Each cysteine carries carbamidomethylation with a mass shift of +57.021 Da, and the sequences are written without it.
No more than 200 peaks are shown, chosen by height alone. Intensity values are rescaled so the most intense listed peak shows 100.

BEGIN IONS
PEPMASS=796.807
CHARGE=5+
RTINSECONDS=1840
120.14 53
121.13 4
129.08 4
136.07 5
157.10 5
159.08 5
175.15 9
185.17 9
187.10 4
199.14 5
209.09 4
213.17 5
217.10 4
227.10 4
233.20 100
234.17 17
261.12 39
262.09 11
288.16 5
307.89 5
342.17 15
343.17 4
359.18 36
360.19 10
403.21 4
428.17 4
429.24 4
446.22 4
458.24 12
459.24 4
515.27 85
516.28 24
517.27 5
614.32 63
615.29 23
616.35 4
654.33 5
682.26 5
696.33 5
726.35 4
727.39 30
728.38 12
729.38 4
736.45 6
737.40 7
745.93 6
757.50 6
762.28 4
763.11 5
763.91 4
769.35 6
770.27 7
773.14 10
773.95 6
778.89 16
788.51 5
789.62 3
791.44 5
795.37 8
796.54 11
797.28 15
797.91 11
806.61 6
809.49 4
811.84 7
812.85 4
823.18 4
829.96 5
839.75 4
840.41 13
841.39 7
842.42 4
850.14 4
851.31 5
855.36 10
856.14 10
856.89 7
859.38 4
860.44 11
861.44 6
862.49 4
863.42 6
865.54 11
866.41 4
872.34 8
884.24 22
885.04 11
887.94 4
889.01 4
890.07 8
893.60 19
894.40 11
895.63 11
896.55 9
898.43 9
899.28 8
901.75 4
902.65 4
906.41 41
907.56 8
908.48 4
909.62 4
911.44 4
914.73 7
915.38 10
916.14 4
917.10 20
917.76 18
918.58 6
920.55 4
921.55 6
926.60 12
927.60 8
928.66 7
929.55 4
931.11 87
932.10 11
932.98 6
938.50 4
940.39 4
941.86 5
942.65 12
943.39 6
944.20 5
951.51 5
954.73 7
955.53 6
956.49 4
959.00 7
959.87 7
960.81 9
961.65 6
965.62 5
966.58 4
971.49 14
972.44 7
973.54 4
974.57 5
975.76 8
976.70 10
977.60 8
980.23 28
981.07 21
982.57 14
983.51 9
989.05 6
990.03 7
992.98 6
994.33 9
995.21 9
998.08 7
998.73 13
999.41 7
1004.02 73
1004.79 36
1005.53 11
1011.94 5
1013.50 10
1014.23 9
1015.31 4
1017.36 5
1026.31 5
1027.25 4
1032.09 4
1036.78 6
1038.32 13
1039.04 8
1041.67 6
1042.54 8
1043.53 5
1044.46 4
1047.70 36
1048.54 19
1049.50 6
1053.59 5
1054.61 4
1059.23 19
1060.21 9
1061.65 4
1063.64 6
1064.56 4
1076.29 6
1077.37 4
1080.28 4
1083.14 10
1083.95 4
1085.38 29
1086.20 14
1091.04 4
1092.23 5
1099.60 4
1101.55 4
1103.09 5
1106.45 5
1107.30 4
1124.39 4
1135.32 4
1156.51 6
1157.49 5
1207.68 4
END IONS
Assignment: FIVSDTAAHIVNTWRPSTQNMAHVM(ox)NAMLIVGVPSR - 70% / FIVSDTAAHIVNTWRPSTQNM(ox)AHVMNAMLIVGVPSR - 30%
Positional isomers that this scan does not fully resolve.
Protein: Protein asunder (Asun, Q9VEX5); Position in protein: 87-122; Protein's organism: Drosophila melanogaster
Peak assignments under the best match:
- Imm-F, 120.14
- Imm-W, 159.08
- y1, 175.15
- a2, 233.20
- b2, 261.12
- y2, 262.09
- b3-H2O or y3-NH3, 342.17
- y3, 359.18
- y4, 458.24
- y4 iso1, 459.24
- y5, 515.27
- y5 iso1, 516.28
- y6, 614.32
- y6 iso1, 615.29
- y7, 727.39
- y7 iso1, 728.38
- y8, 840.41
- y8 iso1, 841.39
- y9, 971.49
- y9 iso1, 972.44
- b27^3, 1004.02
- y10, 1042.54
- y10 iso1, 1043.53
- b28^3, 1047.70
- y29^3, 1083.14

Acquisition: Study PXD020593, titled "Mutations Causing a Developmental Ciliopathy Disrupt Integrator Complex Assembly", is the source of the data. The study covers Drosophila melanogaster and Homo sapiens. Cleaved with trypsin. Acquired on Orbitrap Fusion. Fragments were measured at unit resolution, so match them within 0.5 m/z.